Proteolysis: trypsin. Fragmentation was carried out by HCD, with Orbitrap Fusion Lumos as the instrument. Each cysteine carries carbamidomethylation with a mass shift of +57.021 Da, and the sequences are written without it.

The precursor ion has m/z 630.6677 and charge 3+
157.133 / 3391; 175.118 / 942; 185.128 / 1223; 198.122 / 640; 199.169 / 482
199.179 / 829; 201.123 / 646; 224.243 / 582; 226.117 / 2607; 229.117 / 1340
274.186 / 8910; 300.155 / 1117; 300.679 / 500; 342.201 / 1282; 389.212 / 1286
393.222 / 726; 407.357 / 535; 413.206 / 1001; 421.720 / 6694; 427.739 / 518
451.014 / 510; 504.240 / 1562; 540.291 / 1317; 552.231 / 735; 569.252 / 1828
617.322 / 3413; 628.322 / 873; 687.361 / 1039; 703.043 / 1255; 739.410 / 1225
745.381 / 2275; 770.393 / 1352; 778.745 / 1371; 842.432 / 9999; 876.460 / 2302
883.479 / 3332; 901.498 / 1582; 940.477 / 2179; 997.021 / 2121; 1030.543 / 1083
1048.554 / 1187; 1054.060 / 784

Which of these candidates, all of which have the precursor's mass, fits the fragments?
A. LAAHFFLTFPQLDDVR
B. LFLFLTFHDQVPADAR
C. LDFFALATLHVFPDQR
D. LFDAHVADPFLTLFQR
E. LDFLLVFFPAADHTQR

A

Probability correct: 0.99
Fragment matches: 157.133: a(2) | 175.118: y(1) | 185.128: b(2) | 198.122: int. PQ-CO | 201.123: int. LD-CO | 226.117: int. PQ | 229.117: int. LD | 274.186: y(2) | 389.212: y(3) | 393.222: b(4) | 413.206: y(7)-NH3++ | 421.720: y(7)++ | 504.240: y(4) | 540.291: b(5) | 569.252: int. PQLDD | 617.322: y(5) | 687.361: b(6) | 745.381: y(6) | 842.432: y(7) | 883.479: b(8)-H2O | 901.498: b(8) | 1030.543: b(9)-H2O | 1048.554: b(9)